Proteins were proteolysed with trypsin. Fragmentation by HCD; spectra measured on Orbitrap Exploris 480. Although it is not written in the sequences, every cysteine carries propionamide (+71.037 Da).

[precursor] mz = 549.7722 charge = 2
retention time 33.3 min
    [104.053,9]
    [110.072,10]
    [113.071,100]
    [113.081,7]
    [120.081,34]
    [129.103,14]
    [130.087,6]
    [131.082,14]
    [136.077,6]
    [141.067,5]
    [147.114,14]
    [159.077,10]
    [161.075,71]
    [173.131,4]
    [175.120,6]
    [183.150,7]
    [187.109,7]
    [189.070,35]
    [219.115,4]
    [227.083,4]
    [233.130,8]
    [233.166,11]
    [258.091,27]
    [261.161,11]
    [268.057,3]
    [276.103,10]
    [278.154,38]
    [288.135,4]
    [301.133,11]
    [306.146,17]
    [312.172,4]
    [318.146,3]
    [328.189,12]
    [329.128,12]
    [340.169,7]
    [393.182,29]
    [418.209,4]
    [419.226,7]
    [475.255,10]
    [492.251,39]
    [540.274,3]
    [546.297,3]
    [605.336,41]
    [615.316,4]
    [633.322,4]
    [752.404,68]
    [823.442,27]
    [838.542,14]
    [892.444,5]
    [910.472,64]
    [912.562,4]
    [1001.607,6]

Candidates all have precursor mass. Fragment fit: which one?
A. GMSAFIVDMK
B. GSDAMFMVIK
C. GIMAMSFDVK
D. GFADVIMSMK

Select A (GMSAFIVDMK). Count of matched b and y ions: 10 for A, 1 for B, 1 for C and 2 for D.

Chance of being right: 0.99
Assigned peaks:
* 147.114 = y_1+
* 278.154 = y_2+
* 393.182 = y_3+
* 492.251 = y_4+
* 605.336 = y_5+
* 752.404 = y_6+
* 823.442 = y_7+
* 910.472 = y_8+
* 189.070 = b_2+
* 276.103 = b_3+
* 129.103 = y_1-H2O+
* 130.087 = y_1-NH3+
* 258.091 = b_3-H2O+
* 329.128 = b_4-H2O+
* 161.075 = a_2+
* 131.082 = internal SA-CO
* 141.067 = internal SA-H2O
* 159.077 = internal SA
* 219.115 = internal AF
* 233.166 = internal FI-CO
* 261.161 = internal FI
* 288.135 = internal SAF-H2O
* 306.146 = internal SAF
* 328.189 = internal IVD
* 475.255 = internal FIVD
* 104.053 = imm(M)
* 120.081 = imm(F)